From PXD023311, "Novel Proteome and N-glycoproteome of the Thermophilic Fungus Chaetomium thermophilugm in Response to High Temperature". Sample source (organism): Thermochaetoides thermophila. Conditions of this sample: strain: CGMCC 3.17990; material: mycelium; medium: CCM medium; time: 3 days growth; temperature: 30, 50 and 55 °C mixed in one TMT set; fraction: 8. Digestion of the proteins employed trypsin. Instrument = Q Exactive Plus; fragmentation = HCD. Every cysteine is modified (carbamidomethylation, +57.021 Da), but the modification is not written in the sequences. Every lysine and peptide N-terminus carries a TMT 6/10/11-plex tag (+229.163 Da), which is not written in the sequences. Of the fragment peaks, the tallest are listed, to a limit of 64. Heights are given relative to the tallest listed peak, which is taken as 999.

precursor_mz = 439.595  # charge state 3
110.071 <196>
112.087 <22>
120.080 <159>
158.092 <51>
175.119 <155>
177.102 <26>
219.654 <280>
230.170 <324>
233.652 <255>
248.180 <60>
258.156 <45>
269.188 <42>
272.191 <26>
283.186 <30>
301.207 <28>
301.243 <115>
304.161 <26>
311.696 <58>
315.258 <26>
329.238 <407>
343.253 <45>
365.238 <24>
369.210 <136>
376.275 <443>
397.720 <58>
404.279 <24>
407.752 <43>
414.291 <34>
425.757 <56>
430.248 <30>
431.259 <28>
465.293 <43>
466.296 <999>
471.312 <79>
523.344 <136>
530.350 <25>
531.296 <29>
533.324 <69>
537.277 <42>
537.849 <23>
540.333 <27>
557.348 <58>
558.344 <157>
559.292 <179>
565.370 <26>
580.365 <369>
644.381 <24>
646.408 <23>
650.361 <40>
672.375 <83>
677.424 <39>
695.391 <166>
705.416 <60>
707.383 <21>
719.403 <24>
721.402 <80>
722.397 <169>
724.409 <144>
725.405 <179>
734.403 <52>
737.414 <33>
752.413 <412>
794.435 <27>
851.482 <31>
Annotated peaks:
| m/z | ion |
|---|---|
| 376.275 | y1 |
| 523.344 | y2 |
| 580.365 | y3 |
| 695.391 | y4 |
| 752.413 | y5 |
| 851.482 | y6 |
| 329.238 | b1 |
| 466.296 | b2 |
| 233.652 | b2++ |
| 565.370 | b3 |
| 283.186 | b3++ |
| 311.696 | b4++ |
| 737.414 | b5 |
| 369.210 | b5++ |
| 794.435 | b6 |
| 397.720 | b6++ |
| 734.403 | y5-H2O |
| 719.403 | b5-H2O |
| 301.243 | a1 |
| 110.071 | imm(H) |
| 120.080 | imm(F) |
| 230.170 | intact tag |
Likeliest peptide: VHVGDGFK (very high)
Mods: only the fixed ones; Molecular formula: C55[13C]8H99N13[15N]2O15; Protein match: Spermidine synthase-like protein (CTHT_0062570, G0SE62); Observed mass: 1315.763 Da